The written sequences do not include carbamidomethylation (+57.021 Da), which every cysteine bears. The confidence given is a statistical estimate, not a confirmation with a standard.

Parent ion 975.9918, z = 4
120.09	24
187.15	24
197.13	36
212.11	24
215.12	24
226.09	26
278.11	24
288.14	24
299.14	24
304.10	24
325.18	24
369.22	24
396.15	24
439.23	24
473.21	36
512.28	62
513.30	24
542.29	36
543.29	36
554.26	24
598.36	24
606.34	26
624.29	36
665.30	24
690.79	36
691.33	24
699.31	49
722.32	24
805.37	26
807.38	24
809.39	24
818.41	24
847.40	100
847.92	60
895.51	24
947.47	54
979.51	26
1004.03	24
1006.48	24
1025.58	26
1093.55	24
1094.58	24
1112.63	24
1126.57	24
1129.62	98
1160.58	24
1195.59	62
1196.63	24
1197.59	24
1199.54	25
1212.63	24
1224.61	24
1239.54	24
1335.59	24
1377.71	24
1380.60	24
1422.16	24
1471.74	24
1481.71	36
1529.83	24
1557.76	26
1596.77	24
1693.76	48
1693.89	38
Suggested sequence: IGNNLENNGNNNELVATILTVPDGTKTFEFEPVNGR - 0.90
Formula: C168H266N48O59
Theoretical neutral mass: 3899.9290 Da
Precursor mass error: +2.3 ppm
Intensity explained: 25%
Protein's organism: Cyprinus carpio
Observed mass: 3899.938 Da
Stretches of unproven order: I1-L5, E6-I18, L19-V21, G24-K26, T27-F28, F30-E31, P32-R36
Peaks accounted for: 215.12 -> y2-NH3 | 512.28 -> b5 | 542.29 -> y5 | 624.29 -> b6-NH3 | 818.41 -> y7 | 847.40 -> y15^2+ | 947.47 -> y8 | 1004.03 -> y18^2+ | 1195.59 -> y10 | 1380.60 -> b13-NH3 | 1481.71 -> y13 | 1596.77 -> y14

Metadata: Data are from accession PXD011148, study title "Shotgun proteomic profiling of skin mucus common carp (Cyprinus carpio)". The sample analysed here came from Cyprinus carpio. Mucus solubilized in urea/thiourea/CHAPS lysis buffer, sonicated; 1D SDS-PAGE, silver staining, in-gel trypsin digestion; nano-LC on a 25 cm PepMap C18 column, TripleTOF 5600+ with IDA library runs and SWATH quantification. Conditions of this sample: material: skin mucus; treatment: Ichthyophthirius multifiliis exposure by cohabitation; time: 1 day post-exposure; group: exposed 1 day. Proteolysis: trypsin. Mass spectrometer: TripleTOF 5600.